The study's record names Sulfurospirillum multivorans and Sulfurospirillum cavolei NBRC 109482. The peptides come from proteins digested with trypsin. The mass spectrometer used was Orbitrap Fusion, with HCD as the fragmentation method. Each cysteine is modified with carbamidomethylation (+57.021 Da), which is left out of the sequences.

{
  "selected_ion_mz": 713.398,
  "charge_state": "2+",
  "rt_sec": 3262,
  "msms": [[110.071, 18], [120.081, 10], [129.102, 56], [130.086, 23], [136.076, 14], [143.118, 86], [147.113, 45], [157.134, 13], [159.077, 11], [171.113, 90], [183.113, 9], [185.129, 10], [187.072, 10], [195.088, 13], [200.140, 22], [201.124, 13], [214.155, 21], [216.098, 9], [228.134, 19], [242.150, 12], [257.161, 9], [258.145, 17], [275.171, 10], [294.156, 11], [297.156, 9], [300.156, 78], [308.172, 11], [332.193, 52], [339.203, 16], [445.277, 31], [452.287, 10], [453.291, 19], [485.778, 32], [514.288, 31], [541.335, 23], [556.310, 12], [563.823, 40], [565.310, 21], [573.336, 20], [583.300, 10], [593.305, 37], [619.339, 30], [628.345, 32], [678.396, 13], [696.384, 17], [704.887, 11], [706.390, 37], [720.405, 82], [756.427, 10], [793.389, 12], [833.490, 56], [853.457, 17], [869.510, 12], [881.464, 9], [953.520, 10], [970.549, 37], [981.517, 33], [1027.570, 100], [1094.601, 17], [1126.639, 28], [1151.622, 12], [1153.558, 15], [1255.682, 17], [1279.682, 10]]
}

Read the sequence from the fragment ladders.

The precursor at m/z 713.398, charge 2+, has a neutral mass of 1424.781 Da.

y series, read from the C-terminus, starting from water plus a proton (19.018):
y1 147.113: +128.095 = K
y2 275.171: +128.058 = Q
y3 332.193: +57.022 = G
y4 445.277: +113.084 = L/I
y5 573.336: +128.059 = Q
y6 720.405: +147.069 = F
y7 833.490: +113.085 = L/I
y8 970.549: +137.059 = H
y9 1027.570: +57.021 = G
y10 1126.639: +99.069 = V
y11 1255.682: +129.043 = E
How far from the last y ion to MH+? 170.11 = possibly A + V, or G + L/I (order not shown)

b ladder (N-terminus first), start = proton (1.007):
b2 171.113: +170.106 = possibly A + V, or G + L/I (order not shown)
b3 300.156: +129.043 = E
b? 593.305: +293.149 = possibly H + R (order not shown)
b? 706.390: +113.085 = L/I
b? 853.457: +147.067 = F
b? 981.517: +128.060 = Q
b? 1094.601: +113.084 = L/I
b? 1151.622: +57.021 = G
b? 1279.682: +128.060 = Q
Step from the final b ion to the whole peptide (MH+ - H2O): 128.10 = K

Partial sequence: [gap 170.106]EVGHLFQLGQK. Any L could be I.

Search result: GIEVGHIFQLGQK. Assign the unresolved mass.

170.106 Da is GI, whose residues add up to 170.106.
Total: 1424.778 Da calculated, 1424.781 Da from the precursor.

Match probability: 99%
Peak identities:
110.071	imm. H
120.081	imm. F
129.102	y1-H2O
130.086	y1-NH3
143.118	a2
147.113	y1
171.113	b2
195.088	GH internal
214.155	QL-CO internal
242.150	QL internal
257.161	y2-H2O
258.145	y2-NH3
275.171	y2
294.156	VGH internal
297.156	b6 2+
300.156	b3
308.172	GHI internal
332.193	y3
445.277	y4
485.778	y8 2+
514.288	y9 2+
556.310	y5-NH3
563.823	y10 2+
565.310	a6
573.336	y5
593.305	b6
619.339	y11-H2O 2+
628.345	y11 2+
678.396	a7
704.887	p-NH3 2+
706.390	b7
720.405	y6
833.490	y7
853.457	b8
953.520	y8-NH3
970.549	y8
981.517	b9
1027.570	y9
1094.601	b10
1126.639	y10
1151.622	b11
1255.682	y11
1279.682	b12